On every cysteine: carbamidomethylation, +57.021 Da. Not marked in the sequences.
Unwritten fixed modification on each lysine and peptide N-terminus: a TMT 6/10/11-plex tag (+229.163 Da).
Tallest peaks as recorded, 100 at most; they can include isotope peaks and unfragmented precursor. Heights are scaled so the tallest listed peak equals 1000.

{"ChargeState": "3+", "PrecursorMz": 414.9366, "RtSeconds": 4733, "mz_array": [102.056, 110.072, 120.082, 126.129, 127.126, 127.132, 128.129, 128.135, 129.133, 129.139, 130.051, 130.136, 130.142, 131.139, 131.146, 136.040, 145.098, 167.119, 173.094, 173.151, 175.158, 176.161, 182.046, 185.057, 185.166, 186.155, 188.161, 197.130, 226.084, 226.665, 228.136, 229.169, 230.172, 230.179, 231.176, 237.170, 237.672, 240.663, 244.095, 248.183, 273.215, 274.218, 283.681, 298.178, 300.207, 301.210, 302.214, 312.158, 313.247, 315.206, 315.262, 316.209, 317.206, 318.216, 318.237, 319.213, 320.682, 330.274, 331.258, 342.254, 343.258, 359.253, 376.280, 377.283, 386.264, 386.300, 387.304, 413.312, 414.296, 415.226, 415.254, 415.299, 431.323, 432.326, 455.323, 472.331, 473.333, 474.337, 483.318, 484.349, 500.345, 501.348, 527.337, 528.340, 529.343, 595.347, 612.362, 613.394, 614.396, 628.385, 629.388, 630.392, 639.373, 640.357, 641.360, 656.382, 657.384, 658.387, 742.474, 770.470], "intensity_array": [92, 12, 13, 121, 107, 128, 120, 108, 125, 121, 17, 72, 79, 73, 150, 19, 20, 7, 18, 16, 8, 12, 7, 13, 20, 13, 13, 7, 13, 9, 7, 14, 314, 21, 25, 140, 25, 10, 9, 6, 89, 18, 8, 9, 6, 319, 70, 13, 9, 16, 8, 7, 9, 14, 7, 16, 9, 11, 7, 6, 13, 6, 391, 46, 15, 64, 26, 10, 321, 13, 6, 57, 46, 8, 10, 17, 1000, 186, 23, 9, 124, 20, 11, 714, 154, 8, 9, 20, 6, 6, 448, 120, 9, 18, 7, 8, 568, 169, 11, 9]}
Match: ALNELPK
P(correct): 98%
Precursor mass error: +10.5 ppm
Bonds covered: 5 of 6
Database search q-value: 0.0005
Observed mass: 1241.788 Da
Stretches of unproven order: L2-N3
Fragment matches: 102.056 immonium E | 126.129 tag reporter | 127.126 tag reporter | 127.132 tag reporter | 128.129 tag reporter | 128.135 tag reporter | 129.133 tag reporter | 129.139 tag reporter | 130.136 tag reporter | 130.142 tag reporter | 131.139 tag reporter | 131.146 tag reporter | 226.084 NE-H2O internal | 228.136 LN internal | 230.172 intact tag | 231.176 intact tag M+1 | 237.170 y_2(2+) | 237.672 y_2(2+) M+1 | 244.095 NE internal | 273.215 a_1 | 274.218 a_1 M+1 | 301.210 b_1 | 302.214 b_1 M+1 | 359.253 y_1-NH3 | 376.280 y_1 | 377.283 y_1 M+1 | 386.300 a_2 | 387.304 a_2 M+1 | 455.323 y_2-H2O | 473.333 y_2 | 474.337 y_2 M+1 | 500.345 a_3 | 501.348 a_3 M+1 | 528.340 b_3 | 529.343 b_3 M+1 | 629.388 a_4 | 630.392 a_4 M+1 | 639.373 b_4-H2O | 640.357 b_4-NH3 | 641.360 b_4-NH3 M+1 | 657.384 b_4 | 658.387 b_4 M+1 | 742.474 a_5 | 770.470 b_5

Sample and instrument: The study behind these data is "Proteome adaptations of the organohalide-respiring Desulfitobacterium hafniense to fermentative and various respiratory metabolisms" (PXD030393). Taxon: Desulfitobacterium hafniense DCB-2. Sample conditions: strain: DCB-2; material: cells; extract: OFF-Gel peptide fraction; fraction: 05. The protease here was trypsin. Fragmentation was carried out by HCD, with Orbitrap Fusion Lumos as the instrument.